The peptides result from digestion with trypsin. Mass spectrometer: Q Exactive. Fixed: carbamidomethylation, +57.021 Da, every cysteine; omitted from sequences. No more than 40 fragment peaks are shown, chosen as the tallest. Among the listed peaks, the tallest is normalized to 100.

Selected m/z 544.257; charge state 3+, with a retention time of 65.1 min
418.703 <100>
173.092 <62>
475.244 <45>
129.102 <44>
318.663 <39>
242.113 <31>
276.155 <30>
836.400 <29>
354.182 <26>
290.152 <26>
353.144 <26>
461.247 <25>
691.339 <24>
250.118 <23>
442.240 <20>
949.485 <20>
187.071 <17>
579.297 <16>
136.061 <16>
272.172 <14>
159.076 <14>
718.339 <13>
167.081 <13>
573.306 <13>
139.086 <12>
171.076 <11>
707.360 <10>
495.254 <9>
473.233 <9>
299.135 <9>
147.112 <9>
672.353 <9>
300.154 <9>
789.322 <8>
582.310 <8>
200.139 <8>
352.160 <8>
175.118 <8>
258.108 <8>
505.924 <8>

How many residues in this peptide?
It has 15 residues.

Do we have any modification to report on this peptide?
Modified: yes (phosphorylation on S13).

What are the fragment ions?
173.092  y2
242.113  y3-H3PO4
258.108  int. GAE
290.152  b5++
318.663  b6++
352.160  int. VDH
354.182  b7++
418.703  b8++
442.240  b4
475.244  b9++
573.306  b11-H2O++
579.297  b5
582.310  b11++
707.360  b7
836.400  b8
949.485  b9

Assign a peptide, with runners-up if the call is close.
ARVDHGAEIITQS(ph)PG (confidence 0.95)

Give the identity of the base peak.
At m/z 418.703: b8++, corresponding to the first 8 residues (ARVDHGAE), charge 2+.

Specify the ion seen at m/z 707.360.
Identity of m/z 707.360: b7 - the first 7 residues (ARVDHGA), charge 1+.

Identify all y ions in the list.
y2.